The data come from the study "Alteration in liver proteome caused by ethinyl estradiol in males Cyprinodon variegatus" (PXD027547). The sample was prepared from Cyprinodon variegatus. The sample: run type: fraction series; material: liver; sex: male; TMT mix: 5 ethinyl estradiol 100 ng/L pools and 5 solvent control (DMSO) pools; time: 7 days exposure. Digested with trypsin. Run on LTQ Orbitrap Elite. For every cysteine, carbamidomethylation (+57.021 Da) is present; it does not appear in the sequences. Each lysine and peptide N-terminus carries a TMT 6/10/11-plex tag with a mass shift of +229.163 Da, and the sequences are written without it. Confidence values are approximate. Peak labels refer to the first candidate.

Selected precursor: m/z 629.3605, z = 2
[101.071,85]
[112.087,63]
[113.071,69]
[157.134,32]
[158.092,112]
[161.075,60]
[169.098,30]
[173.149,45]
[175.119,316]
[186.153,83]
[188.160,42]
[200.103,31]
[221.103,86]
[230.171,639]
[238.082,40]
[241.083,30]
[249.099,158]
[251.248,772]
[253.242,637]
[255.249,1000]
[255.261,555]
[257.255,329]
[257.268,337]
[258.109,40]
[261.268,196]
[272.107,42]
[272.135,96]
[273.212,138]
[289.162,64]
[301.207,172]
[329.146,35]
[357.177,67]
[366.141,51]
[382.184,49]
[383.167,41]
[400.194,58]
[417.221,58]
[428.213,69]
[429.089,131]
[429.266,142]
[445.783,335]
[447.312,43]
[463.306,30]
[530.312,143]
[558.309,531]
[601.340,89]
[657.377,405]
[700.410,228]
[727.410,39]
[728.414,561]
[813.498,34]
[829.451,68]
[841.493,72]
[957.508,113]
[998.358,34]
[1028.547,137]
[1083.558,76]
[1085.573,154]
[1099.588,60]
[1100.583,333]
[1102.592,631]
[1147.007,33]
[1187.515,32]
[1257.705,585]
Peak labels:
ion	m/z
y1	175.119
y2	289.162
y3	417.221
y5	601.340
y6	700.410
y7	829.451
y8	957.508
b1	301.207
b2	429.266
b3	558.309
b4	657.377
b5	728.414
b6	841.493
y1-NH3	158.092
y2-NH3	272.135
y3-NH3	400.194
a1	273.212
a6	813.498
precursor	1257.705
internal-QEV	357.177
internal-QEVA	428.213
imm. Q	101.071
imm. R-NH3	112.087
tag ion	230.171
Possible peptides:
1. AQEVAIQNR, probability 99%
Modifications: only the fixed ones | Chemical formula: C50[13C]4H93N16[15N]O17 | Theoretical neutral mass: 1256.7040 Da | Matched intensity: 40% | Measured neutral mass: 1256.706 Da | Stretches of unproven order: none